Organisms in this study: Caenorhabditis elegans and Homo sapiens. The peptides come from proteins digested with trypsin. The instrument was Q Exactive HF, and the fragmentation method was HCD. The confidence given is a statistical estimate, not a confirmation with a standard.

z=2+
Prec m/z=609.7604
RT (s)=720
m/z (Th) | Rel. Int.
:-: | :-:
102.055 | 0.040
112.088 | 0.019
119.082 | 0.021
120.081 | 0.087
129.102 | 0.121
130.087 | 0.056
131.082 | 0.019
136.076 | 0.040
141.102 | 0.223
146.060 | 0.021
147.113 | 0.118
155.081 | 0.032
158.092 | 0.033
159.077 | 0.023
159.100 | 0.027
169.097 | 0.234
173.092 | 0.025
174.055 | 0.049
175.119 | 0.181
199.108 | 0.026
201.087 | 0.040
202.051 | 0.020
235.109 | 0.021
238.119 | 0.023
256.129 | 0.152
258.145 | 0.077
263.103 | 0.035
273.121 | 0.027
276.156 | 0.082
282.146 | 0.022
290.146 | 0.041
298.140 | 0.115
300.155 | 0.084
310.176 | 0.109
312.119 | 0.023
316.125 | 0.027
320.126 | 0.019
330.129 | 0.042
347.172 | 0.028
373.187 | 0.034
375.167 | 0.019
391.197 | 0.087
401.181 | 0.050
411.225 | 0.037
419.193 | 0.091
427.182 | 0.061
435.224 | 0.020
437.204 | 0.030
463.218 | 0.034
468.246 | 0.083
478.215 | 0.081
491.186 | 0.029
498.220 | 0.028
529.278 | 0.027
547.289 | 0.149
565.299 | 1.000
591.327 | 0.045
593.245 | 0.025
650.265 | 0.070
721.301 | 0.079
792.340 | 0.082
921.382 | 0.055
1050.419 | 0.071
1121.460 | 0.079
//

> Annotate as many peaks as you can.
147.113 is y(1), 276.156 is y(2), 478.215 is y(4), 593.245 is y(5), 650.265 is y(6), 721.301 is y(7), 792.340 is y(8), 921.382 is y(9), 1050.419 is y(10), 1121.460 is y(11), 169.097 is b(2), 298.140 is b(3), 427.182 is b(4), 498.220 is b(5), 129.102 is y(1)-H2O, 130.087 is y(1)-NH3, 258.145 is y(2)-H2O, 141.102 is a(2), 312.119 is internal AEE-H2O, 330.129 is internal AEE, 102.055 is imm(E)

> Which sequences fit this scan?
{"PAEEAAGDSDEK": 0.99}

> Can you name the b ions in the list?
b2, b3, b4 and b5.